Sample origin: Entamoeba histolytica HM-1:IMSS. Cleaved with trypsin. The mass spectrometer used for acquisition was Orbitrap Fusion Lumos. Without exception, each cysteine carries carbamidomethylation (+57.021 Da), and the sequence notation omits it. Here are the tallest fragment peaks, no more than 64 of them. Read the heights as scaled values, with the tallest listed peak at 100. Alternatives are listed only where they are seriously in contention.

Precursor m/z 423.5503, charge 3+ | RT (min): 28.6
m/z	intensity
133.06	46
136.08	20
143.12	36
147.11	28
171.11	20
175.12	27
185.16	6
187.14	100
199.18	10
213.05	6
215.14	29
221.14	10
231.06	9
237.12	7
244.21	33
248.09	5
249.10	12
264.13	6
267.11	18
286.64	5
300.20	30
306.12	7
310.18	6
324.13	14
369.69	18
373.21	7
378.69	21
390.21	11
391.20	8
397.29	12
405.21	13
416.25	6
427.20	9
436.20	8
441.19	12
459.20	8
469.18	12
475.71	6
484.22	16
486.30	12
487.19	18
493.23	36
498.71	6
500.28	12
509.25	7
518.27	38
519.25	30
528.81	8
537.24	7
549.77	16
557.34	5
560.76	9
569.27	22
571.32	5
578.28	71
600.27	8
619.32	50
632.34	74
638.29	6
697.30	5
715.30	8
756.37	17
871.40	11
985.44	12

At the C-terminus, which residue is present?
Arginine (R)

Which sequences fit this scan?
LGINDHTGANTR
Reliability: very strong

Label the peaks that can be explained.
143.12 = a2, 171.11 = b2, 175.12 = y1, 369.69 = y7-H2O²⁺, 378.69 = y7²⁺, 390.21 = y3, 427.20 = y8-H2O²⁺, 436.20 = y8²⁺, 484.22 = y9-H2O²⁺, 493.23 = y9²⁺, 518.27 = y5, 549.77 = y10²⁺, 569.27 = y11-H2O²⁺, 578.28 = y11²⁺, 619.32 = y6, 756.37 = y7, 871.40 = y8, 985.44 = y9

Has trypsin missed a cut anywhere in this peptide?
No missed sites.

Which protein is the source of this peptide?
Rho guanine nucleotide exchange factor, putative (EHI_039480, C4M8C8), residues 457 to 468.